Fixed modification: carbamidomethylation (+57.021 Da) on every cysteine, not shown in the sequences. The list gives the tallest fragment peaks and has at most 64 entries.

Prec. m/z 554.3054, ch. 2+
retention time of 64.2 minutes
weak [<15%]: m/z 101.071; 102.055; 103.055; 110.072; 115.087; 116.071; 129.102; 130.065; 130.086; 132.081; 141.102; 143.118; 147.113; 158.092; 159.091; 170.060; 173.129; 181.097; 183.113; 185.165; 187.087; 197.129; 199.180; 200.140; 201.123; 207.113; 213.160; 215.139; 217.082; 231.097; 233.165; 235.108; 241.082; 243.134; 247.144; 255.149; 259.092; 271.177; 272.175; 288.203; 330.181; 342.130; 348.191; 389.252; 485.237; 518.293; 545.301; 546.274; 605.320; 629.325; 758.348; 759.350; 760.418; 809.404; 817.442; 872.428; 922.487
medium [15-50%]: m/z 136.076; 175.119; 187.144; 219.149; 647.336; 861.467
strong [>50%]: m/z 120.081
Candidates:
1. FVTLEETIR [secure]
Mods: none
Calculated monoisotopic mass: 1106.5972 Da
Precursor mass error: -0.8 ppm
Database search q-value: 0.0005
Source protein: ATP synthase subunit beta (bma-atp-2, A0A0H5SQ34)
Protein's organism: Brugia malayi
Precursor neutral mass: 1106.596 Da
Order not fixed by the main ion series: F1-V2
Identified fragments: E immonium (102.055), F immonium (120.081), y1-NH3 (158.092), int. VT-CO (173.129), y1 (175.119), int. VT-H2O (183.113), int. TL-CO (187.144), int. TL-H2O (197.129), int. VT (201.123), int. TL (215.139), a2 (219.149), int. ET (231.097), int. EE-H2O (241.082), int. LE (243.134), b2 (247.144), int. EE (259.092), y2-NH3 (271.177), y2 (288.203), b3-H2O (330.181), b3 (348.191), y3 (389.252), y4 (518.293), prec-H2O++ (545.301), y5-H2O (629.325), y5 (647.336), y6 (760.418), y7 (861.467)

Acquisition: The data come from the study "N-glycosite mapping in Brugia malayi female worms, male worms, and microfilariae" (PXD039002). Taxon: Brugia malayi. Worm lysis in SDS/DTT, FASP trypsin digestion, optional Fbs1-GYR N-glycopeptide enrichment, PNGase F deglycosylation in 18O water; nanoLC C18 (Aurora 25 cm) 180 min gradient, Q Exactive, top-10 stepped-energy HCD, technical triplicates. Sample details: material: microfilariae; time: microfilariae; treatment: PNGase F deglycosylation in 18O water; extract: total tryptic peptides (no enrichment). The proteins underwent trypsin digestion. Measured on Q Exactive (HCD).